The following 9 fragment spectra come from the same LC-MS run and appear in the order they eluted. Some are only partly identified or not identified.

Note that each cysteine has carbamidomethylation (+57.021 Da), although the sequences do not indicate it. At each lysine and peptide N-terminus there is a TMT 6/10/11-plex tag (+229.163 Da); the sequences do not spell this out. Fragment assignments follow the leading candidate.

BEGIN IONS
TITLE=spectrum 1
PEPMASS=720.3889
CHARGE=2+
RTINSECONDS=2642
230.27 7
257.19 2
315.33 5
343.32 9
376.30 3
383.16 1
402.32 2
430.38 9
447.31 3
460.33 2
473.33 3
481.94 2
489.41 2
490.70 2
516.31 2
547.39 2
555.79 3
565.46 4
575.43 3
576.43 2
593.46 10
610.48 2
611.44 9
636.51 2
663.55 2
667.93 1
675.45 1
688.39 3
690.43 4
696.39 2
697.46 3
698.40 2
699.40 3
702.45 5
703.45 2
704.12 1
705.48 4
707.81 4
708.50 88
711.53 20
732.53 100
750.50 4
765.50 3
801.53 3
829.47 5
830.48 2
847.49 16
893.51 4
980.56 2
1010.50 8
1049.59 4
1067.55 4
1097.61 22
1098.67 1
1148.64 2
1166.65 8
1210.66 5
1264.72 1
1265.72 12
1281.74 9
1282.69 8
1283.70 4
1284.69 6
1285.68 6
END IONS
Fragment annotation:
ion	m/z
y4	460.33
y5 +S	547.39
y7 +GQ	732.53
y8 +N[+0.9840]	847.49
y9 +Y	1010.50
y10 +S	1097.61
b1 +L	343.32
b2 +S	430.38
b3 +Y	593.46
b4 +N[+0.9840]	708.50
b5 +G	765.50
b6 +Q	893.51
b7 +S	980.56
b8 +S	1067.55
b9 +V	1166.65
b10 +V	1265.72
y8-H2O	829.47
b3-H2O	575.43
b4-H2O	690.43
b8-H2O	1049.59
b9-H2O	1148.64
a1	315.33
a2	402.32
a3	565.46
parent-H2O^2+	711.53
b3-H2O iso1	576.43
y10 iso1	1098.67
Ranked matches:
1. LSYN[+0.9840]GQSSVVR, confident
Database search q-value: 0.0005
Residues the ladder does not order: none

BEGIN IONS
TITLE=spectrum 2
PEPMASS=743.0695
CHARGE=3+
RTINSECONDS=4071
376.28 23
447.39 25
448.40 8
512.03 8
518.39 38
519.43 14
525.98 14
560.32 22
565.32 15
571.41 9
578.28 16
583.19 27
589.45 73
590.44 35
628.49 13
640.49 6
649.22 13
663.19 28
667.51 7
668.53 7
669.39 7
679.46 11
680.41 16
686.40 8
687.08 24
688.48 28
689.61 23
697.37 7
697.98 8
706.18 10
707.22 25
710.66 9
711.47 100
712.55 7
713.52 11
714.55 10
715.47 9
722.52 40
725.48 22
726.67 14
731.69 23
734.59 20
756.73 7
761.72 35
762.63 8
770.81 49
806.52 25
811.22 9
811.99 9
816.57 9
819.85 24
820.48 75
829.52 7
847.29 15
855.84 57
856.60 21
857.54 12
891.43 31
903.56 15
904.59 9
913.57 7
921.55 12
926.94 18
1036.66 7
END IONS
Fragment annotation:
ion	m/z
y1 +K	376.28
y2 +A	447.39
y3 +A	518.39
y4 +A	589.45
y5 +V	688.48
y6 +Q	816.57
y7 +S	903.56
y11^2+	686.40
b3 +LVE	571.41
b4 +G	628.49
b7 +LN[+0.9840]G	913.57
b8^2+ +H	525.98
b9^2+ +N	583.19
b10^2+ +C	663.19
b12^2+ +SQ	770.81
b14^2+ +VA	855.84
b15^2+ +A	891.43
b11-H2O^2+	697.37
a5	713.52
y2 iso1	448.40
y3 iso1	519.43
y4 iso1	590.44
y7 iso1	904.59
Ranked matches:
1. LVEGLN[+0.9840]GHNCSQVAAAK, fairly confident
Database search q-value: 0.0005
Residues the ladder does not order: L1-E3, L5-N6

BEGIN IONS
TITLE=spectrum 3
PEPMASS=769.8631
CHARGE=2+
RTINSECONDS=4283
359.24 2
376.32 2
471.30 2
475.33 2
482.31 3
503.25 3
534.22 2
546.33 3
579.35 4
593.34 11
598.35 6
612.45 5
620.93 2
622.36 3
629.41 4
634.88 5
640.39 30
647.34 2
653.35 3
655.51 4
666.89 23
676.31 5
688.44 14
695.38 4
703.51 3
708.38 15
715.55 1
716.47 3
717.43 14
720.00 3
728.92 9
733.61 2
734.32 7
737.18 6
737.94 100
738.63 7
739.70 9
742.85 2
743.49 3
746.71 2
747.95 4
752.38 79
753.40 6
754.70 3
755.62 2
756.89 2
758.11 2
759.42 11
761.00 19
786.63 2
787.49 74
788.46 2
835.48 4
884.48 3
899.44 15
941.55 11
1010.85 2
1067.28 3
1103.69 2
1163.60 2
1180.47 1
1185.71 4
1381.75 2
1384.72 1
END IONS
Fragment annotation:
ion	m/z
y5	598.35
y7 +PG	752.38
y8 +F	899.44
b1 +E	359.24
b3 +GS	503.25
b4 +H	640.39
b5 +F	787.49
b6 +P	884.48
b7 +G	941.55
b9 +PF	1185.71
b9^2+	593.34
b10^2+ +M[+15.9949]	666.89
b11^2+ +T	717.43
y7-H2O	734.32
b4-H2O	622.36
b11-H2O^2+	708.38
a3	475.33
a4	612.45
a5	759.42
parent-H2O^2+	761.00
y7 iso1	753.40
b5 iso1	788.46
Ranked matches:
1. EGSHFPGPFM[+15.9949]TS, confident
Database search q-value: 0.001
Residues the ladder does not order: G2-S3, P8-F9

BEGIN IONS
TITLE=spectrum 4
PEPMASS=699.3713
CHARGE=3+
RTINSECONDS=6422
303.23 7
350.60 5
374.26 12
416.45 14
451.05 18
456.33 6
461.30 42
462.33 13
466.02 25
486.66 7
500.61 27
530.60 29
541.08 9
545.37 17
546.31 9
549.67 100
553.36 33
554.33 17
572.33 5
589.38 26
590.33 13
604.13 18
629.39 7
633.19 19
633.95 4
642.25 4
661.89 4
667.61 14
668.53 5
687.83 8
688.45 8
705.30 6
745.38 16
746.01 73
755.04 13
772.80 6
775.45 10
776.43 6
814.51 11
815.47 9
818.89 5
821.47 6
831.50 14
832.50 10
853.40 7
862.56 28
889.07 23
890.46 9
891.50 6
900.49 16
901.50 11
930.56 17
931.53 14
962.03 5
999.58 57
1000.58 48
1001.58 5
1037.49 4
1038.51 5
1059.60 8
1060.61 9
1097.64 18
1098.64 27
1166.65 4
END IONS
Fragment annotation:
ion	m/z
y4	456.33
y5 +P	553.36
y7 +FN	814.51
y10 +PSV	1097.64
y10^2+	549.67
b6	900.49
b7 +V	999.58
b9-NH3	1166.65
y9^2+ or b7^2+	500.61
b6 iso1	901.50
Ranked matches:
1. LNEQEGVPSVFNPPPSR, leaning

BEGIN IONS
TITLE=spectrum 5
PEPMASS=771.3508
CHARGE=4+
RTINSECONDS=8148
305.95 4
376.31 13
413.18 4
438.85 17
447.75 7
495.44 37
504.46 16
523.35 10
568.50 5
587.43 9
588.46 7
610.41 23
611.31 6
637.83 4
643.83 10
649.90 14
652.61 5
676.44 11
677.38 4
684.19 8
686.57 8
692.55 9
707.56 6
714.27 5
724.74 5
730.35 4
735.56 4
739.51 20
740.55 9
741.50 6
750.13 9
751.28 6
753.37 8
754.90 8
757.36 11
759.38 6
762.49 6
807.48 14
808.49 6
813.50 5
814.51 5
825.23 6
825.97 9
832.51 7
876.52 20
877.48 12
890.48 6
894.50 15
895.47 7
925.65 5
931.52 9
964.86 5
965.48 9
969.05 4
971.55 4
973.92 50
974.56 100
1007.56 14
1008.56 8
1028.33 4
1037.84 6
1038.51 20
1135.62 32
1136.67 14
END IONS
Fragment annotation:
ion	m/z
y1 +K	376.31
y2 +M[+15.9949]	523.35
y3 +S	610.41
y4 +F	757.36
y5 +G	814.51
y14^2+	925.65
y15^2+ +P	973.92
b4	676.44
b5 +M	807.48
b6 +S	894.50
b7 +I	1007.56
b7^2+	504.46
b8 +Q	1135.62
y4-H2O	739.51
b6-H2O	876.52
b3-H2O or b7-H2O^2+	495.44
y3 iso1	611.31
b4 iso1	677.38
y4-H2O iso1	740.55
b5 iso1	808.49
b6-H2O iso1	877.48
b6 iso1	895.47
b7 iso1	1008.56
b8 iso1	1136.67
Ranked matches:
1. GEPYMSIQPAEDPDDYDDGFSM[+15.9949]K with an M+1 precursor, confident
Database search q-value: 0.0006
Residues the ladder does not order: G1-Y4, A10-D18

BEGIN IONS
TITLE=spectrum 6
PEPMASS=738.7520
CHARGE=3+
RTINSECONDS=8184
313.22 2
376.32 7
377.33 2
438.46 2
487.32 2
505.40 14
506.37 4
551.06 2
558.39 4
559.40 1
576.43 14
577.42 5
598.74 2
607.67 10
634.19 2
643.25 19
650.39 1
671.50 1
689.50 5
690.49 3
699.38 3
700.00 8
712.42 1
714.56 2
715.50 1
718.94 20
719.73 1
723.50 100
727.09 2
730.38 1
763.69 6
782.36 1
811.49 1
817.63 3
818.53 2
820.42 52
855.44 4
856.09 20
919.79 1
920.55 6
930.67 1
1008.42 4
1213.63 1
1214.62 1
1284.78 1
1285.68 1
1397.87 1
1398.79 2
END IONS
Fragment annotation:
ion	m/z
y1 +K	376.32
y2 +E	505.40
y3 +A	576.43
y4 +L	689.50
y5 +Q	817.63
b9^2+	607.67
b10^2+ +A	643.25
b11^2+ +L	699.38
b12^2+ +Q	763.69
b13^2+ +L	820.42
b14^2+ +A	855.44
y2-H2O	487.32
y1 iso1	377.33
y2 iso1	506.37
y3 iso1	577.42
y5 iso1	818.53
Ranked matches:
1. TEPTAQQN[+0.9840]LALQLAEK, tentative
2. TEPTAQ[+0.9840]QNLALQLAEK, doubtful
3. TEPTAQQ[+0.9840]NLALQLAEK, doubtful
The fragments leave the site open.

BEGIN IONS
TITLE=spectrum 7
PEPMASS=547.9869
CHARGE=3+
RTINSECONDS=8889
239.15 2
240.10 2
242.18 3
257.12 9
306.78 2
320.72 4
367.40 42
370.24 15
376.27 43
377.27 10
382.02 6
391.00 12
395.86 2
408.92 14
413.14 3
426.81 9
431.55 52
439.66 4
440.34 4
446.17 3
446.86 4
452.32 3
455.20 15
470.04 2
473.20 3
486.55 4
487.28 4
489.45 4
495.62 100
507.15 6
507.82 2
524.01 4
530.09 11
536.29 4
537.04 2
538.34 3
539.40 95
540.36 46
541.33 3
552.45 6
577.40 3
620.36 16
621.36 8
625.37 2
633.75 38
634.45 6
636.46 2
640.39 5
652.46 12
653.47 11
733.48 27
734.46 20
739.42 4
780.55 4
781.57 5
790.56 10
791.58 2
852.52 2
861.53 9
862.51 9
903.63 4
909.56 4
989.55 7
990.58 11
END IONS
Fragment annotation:
ion	m/z
y1 +K	376.27
y3 +IM	620.36
y4 +L	733.48
y4^2+	367.40
y5 +G	790.56
y5^2+	395.86
y6 +I	903.63
y6^2+	452.32
y7 +S	990.58
y7^2+	495.62
y8^2+ +Y	577.40
b3 +VCY	652.46
b4 +S	739.42
b4^2+	370.24
b5 +I	852.52
b5^2+	426.81
b6 +G	909.56
b6^2+	455.20
b9^2+ +LIM	633.75
y1 iso1	377.27
y3 iso1	621.36
y5 iso1	791.58
Ranked matches:
1. VCYSIGLIMK, confident
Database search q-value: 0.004
Residues the ladder does not order: V1-C2, I8-M9

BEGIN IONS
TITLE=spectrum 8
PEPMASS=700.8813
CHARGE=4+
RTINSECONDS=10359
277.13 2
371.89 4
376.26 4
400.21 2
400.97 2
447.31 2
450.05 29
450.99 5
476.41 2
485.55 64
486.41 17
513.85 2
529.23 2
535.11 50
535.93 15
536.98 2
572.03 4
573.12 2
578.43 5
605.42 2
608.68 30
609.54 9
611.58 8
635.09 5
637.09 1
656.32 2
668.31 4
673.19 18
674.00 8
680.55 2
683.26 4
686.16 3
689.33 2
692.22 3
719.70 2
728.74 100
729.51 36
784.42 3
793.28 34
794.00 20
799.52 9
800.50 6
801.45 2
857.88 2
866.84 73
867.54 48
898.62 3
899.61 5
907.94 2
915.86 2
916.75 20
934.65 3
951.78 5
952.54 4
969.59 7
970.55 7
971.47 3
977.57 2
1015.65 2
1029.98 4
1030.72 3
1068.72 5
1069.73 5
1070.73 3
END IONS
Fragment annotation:
ion	m/z
y1 +K	376.26
y4^2+ +HTQ	371.89
y11^2+	728.74
y12^2+ +E	793.28
y13^2+ +F	866.84
b5	799.52
b6 +V	898.62
b6^2+	450.05
b7 +A	969.59
b8 +V	1068.72
b8^2+	535.11
b9^2+ +F	608.68
b10^2+ +E	673.19
Ranked matches:
1. VFPPEVAVFEPSEAEISHTQK with an M+1 precursor, confident
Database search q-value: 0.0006
Residues the ladder does not order: V1-E5, P11-S17, H18-Q20

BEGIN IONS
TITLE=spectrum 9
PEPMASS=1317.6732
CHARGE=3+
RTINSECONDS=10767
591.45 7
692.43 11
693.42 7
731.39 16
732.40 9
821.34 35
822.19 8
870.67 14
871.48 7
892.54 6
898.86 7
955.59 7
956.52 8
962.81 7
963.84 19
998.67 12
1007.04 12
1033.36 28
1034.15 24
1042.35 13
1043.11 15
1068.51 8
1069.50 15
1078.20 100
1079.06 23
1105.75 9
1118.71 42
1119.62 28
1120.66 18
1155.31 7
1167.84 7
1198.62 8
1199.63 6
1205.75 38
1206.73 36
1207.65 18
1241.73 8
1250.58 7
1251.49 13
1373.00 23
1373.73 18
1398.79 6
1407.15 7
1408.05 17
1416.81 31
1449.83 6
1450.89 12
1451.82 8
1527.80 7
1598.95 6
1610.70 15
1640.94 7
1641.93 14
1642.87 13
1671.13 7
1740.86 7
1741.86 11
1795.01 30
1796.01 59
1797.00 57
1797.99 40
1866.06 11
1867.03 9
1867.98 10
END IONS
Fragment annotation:
ion	m/z
y4	591.45
y5 +T	692.43
y7 +TV	892.54
y9 +PE	1118.71
y10 +S	1205.75
y12 +MI	1449.83
y15 +PTF	1795.01
y16 +A	1866.06
y20^2+	1105.75
b5	731.39
b7 +SH	955.59
b13	1640.94
b13^2+	821.34
b14^2+ +V	870.67
b16^2+ +GQ[+0.9840]	963.84
b17^2+ +S	1007.04
b19^2+ +AA	1078.20
b22^2+ +PTF	1250.58
b24^2+ +MI	1373.00
b22-H2O^2+	1241.73
b25-H2O^2+	1407.15
b5 iso1	732.40
y9 iso1	1119.62
y10 iso1	1206.73
y16 iso1	1867.03
Ranked matches:
1. GISEDSHLESLQDVGQ[+0.9840]SAAPTFMISPETVTGTGK with an M+2 precursor, doubtful
2. GISEDSHLESLQ[+0.9840]DVGQSAAPTFMISPETVTGTGK with an M+2 precursor, doubtful
3. GISEDSHLESLQDVGQSAAPTFMISPETVTGTGK with an M+3 precursor, doubtful
Deamidation and a 13C precursor both add about 1 Da.

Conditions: Material from Homo sapiens was analysed. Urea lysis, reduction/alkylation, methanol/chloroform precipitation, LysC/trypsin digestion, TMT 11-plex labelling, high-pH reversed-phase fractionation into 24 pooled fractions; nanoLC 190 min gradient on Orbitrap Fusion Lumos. Sample conditions: run type: fraction series; strain: Jurkat; material: cells; health: T-cell acute lymphoblastic leukemia cell line; time: 4 hours; tmt channels: vehicle (DMSO) x3, ALV1 1 µM, ALV2 1 µM; fraction: 8. Digestion enzyme: trypsin. Fragmentation by CID; spectra measured on Orbitrap Fusion Lumos. Fragment m/z values are accurate only to about 0.5.